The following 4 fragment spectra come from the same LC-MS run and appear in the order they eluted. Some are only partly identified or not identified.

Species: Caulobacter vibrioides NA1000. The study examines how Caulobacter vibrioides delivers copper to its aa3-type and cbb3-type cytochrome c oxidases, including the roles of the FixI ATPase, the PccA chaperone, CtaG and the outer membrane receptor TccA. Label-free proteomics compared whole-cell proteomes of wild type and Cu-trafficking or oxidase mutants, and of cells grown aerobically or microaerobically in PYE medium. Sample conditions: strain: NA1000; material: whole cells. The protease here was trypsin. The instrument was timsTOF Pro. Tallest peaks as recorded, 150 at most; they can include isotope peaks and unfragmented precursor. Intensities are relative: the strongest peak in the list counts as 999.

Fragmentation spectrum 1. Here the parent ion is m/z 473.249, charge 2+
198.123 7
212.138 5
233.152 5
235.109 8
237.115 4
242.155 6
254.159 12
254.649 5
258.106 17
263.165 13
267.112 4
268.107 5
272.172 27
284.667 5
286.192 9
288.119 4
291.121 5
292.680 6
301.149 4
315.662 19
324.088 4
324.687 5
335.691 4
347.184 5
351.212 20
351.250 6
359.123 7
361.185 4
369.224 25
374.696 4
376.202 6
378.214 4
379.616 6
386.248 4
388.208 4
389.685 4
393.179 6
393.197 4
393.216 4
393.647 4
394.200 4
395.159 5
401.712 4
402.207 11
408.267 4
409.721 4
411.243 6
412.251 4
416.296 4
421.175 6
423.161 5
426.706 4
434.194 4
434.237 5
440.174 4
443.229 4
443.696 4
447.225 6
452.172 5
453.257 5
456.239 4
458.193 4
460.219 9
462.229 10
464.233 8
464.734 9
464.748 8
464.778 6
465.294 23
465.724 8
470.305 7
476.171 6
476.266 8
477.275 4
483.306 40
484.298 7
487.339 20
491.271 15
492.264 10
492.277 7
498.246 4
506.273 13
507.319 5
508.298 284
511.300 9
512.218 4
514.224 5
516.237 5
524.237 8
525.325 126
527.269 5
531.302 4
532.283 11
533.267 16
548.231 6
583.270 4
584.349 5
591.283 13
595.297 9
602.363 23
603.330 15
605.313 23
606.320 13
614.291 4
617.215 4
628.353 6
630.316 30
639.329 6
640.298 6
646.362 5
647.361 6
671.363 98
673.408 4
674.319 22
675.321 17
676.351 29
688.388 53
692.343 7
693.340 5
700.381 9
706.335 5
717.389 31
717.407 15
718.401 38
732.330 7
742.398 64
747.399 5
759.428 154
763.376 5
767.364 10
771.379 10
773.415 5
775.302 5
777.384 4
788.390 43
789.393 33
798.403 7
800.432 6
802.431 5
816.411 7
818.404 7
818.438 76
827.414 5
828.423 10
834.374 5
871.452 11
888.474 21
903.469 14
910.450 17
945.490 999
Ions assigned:
| m/z | ion |
|---|---|
| 254.159 | y2-H2O |
| 254.649 | y4-NH3++ |
| 258.106 | b3 |
| 263.165 | y4++ |
| 272.172 | y2 |
| 351.212 | internal-PRP |
| 393.179 | a4 |
| 411.243 | y3-NH3 |
| 421.175 | b4 |
| 464.734 | parent-NH3++ |
| 507.319 | y4-H2O |
| 508.298 | y4-NH3 |
| 525.325 | y4 |
| 671.363 | y5-NH3 |
| 674.319 | b6 |
| 675.321 | b6 M+1 |
| 688.388 | y5 |
| 742.398 | y6-NH3 |
| 759.428 | y6 |
| 771.379 | b7 |
| 871.452 | y7-NH3 |
| 888.474 | y7 |
| 945.490 | parent |
Proposed peptide: GEAYPRPR - 99%
Modifications: none
Calculated mass: 944.4828 Da
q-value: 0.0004
Protein match: Conserved hypothetical membrane protein (CCNA_00416, A0A0H3C5A2)

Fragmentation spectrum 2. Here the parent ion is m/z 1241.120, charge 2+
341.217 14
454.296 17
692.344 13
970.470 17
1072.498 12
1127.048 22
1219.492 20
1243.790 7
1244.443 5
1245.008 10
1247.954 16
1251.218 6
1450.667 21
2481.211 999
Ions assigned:
| m/z | ion |
|---|---|
| 341.217 | y3 |
| 454.296 | y4 |
| 1127.048 | y19++ |
| 1450.667 | b12 |
| 2481.211 | parent |
Proposed peptide: IDYRPVHSYTMSDDIAYIPPK - 60%; else other - 40%

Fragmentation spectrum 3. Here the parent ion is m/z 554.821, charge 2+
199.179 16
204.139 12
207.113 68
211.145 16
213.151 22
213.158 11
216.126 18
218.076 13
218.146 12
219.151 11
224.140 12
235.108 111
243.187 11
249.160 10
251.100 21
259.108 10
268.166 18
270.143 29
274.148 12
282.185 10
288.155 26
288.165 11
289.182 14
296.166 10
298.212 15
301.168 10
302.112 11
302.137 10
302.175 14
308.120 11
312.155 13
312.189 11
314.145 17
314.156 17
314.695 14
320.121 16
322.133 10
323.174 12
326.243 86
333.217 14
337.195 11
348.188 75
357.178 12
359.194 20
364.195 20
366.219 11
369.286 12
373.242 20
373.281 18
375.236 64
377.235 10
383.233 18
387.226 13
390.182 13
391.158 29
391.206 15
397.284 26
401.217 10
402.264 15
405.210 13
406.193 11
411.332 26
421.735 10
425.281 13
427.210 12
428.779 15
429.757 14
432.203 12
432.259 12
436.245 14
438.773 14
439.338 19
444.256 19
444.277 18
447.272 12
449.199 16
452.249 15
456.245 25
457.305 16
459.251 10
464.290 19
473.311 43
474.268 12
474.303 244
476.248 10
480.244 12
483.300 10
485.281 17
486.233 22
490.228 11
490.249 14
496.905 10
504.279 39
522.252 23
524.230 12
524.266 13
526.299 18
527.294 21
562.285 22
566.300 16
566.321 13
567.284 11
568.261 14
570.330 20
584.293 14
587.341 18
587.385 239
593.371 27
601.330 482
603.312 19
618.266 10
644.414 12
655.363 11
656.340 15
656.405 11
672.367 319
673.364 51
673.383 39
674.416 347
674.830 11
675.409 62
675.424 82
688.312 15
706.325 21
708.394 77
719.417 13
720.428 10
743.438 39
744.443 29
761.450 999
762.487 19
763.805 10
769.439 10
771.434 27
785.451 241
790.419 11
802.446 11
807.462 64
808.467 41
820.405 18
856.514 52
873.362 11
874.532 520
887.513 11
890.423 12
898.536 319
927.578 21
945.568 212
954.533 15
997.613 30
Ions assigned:
| m/z | ion |
|---|---|
| 207.113 | a2 |
| 213.158 | internal-IV |
| 235.108 | b2 |
| 270.143 | internal-LSS-H2O |
| 288.155 | internal-LSS |
| 348.188 | b3 |
| 359.194 | internal-ALSS |
| 375.236 | y3 |
| 387.226 | internal-SSIV |
| 464.290 | y9-H2O++ |
| 474.303 | y4 |
| 522.252 | b5 |
| 587.385 | y5 |
| 656.405 | y6-H2O |
| 674.416 | y6 |
| 675.424 | y6 M+1 |
| 743.438 | y7-H2O |
| 744.443 | y7-H2O M+1 |
| 761.450 | y7 |
| 856.514 | y8-H2O |
| 874.532 | y8 |
| 945.568 | y9 |
Proposed peptide: YALSSIVSIR - 99%
Modifications: none
Calculated mass: 1107.6288 Da
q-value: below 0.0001
Protein match: Inner membrane protein (CCNA_00072, A0A0H3C2N3)
Looks chimeric with: GPFVDGYLLK/2 at m/z 554.80, with y3 373.281, b4 401.217, y6 708.394, y7 807.462

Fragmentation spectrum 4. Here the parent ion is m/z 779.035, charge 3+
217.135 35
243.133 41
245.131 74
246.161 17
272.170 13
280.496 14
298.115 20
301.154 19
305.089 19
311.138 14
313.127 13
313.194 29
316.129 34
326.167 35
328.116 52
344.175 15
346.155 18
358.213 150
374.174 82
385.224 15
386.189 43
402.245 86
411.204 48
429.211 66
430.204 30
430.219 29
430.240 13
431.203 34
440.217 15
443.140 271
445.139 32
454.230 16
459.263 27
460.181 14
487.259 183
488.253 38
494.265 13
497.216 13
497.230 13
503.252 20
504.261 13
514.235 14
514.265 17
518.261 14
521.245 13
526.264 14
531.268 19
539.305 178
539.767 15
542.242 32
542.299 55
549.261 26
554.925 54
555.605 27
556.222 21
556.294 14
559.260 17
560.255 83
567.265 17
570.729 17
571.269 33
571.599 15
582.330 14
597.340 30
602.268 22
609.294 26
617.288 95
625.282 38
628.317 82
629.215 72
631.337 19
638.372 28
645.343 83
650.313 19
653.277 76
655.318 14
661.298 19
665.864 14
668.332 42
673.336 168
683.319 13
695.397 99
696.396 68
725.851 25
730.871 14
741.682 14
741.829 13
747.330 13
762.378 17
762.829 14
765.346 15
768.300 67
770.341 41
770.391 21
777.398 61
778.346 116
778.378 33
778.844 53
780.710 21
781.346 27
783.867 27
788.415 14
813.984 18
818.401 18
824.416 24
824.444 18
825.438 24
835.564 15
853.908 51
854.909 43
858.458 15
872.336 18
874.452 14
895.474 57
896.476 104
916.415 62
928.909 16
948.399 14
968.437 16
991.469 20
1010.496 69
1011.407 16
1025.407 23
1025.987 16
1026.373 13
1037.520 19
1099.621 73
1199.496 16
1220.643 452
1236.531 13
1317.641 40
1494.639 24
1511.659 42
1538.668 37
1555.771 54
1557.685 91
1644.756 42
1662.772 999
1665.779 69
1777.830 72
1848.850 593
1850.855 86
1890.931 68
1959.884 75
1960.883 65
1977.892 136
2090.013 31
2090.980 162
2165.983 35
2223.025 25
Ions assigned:
| m/z | ion |
|---|---|
| 217.135 | a2 |
| 243.133 | internal-IE |
| 245.131 | b2 |
| 316.129 | internal-EW |
| 328.116 | internal-PDD |
| 358.213 | b3 |
| 374.174 | internal-MIE |
| 385.224 | y4-NH3 |
| 402.245 | y4 |
| 411.204 | internal-IEW-H2O |
| 429.211 | internal-IEW |
| 443.140 | internal-PDDD |
| 459.263 | a4 |
| 487.259 | b4 |
| 526.264 | internal-IEWP |
| 539.305 | y5 |
| 560.255 | internal-MIEW |
| 638.372 | y6 |
| 645.343 | a5 |
| 653.277 | internal-PDDDPL |
| 655.318 | b5-H2O |
| 668.332 | y13++ |
| 673.336 | b5 |
| 695.397 | y7 |
| 696.396 | y7 M+1 |
| 725.851 | y14++ |
| 770.391 | b6 |
| 824.444 | y8 |
| 895.474 | y9 |
| 916.415 | y17-NH3++ |
| 1010.496 | y10 |
| 1220.643 | y12 |
| 1317.641 | y13-H2O |
| 1511.659 | b13 |
| 1644.756 | y16-H2O |
| 1662.772 | y16 |
| 1848.850 | y17 |
| 1959.884 | y18-H2O |
| 1960.883 | y18-H2O M+1 |
| 1977.892 | y18 |
| 2090.980 | y19 |
Proposed peptide: LMIEWPDDDPLDAEGVHGVAR - 99%
Modifications: none
Calculated mass: 2334.0950 Da
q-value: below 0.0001
Protein match: Ribonuclease, CafA family (CCNA_02426, A0A0H3C9R2)